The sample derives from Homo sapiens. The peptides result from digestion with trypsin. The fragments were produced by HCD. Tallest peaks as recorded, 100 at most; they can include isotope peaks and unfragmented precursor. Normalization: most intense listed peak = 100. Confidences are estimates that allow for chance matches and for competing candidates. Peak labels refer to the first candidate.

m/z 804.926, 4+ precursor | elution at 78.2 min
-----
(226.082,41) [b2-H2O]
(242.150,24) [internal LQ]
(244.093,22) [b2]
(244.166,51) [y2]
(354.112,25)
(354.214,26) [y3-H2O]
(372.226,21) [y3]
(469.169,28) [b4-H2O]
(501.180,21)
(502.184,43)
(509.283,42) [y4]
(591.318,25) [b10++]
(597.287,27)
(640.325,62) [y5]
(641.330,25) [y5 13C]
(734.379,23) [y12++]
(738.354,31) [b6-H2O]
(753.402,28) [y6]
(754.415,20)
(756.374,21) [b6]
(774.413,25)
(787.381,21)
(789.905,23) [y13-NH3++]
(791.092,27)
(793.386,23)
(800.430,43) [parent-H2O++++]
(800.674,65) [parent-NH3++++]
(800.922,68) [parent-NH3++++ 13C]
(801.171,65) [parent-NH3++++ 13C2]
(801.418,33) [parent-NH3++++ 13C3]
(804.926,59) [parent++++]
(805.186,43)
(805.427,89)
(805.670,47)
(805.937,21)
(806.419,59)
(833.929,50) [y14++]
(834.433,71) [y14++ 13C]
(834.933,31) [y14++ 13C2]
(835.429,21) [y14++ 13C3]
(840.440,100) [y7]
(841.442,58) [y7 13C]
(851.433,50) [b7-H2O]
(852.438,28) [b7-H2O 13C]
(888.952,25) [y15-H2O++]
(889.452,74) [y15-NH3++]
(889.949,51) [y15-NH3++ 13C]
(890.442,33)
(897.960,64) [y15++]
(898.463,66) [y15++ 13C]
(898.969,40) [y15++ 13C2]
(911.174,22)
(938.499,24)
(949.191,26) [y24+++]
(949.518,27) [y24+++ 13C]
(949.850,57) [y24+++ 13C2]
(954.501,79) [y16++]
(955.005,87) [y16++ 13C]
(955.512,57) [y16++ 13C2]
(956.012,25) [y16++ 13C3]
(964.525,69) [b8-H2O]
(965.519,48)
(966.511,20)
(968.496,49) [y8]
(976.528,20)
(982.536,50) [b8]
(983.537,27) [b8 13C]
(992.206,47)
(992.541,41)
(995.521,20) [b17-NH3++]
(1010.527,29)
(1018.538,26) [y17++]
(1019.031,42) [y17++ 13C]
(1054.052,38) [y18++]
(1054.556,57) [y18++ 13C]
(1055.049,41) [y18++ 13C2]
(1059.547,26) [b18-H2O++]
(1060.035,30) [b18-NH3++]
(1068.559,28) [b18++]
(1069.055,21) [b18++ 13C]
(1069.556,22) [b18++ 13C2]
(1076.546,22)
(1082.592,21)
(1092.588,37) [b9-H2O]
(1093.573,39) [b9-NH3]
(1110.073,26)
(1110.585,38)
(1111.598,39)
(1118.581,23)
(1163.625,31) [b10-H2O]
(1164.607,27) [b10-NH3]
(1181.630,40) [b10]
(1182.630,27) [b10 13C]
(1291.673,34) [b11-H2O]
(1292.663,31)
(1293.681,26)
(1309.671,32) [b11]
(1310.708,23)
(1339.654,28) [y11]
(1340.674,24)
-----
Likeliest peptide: ENQDIRLLQAQLQAQKEELQSLMHQPK 0.99
Formula: C137H230N42O45S; Taxon: Homo sapiens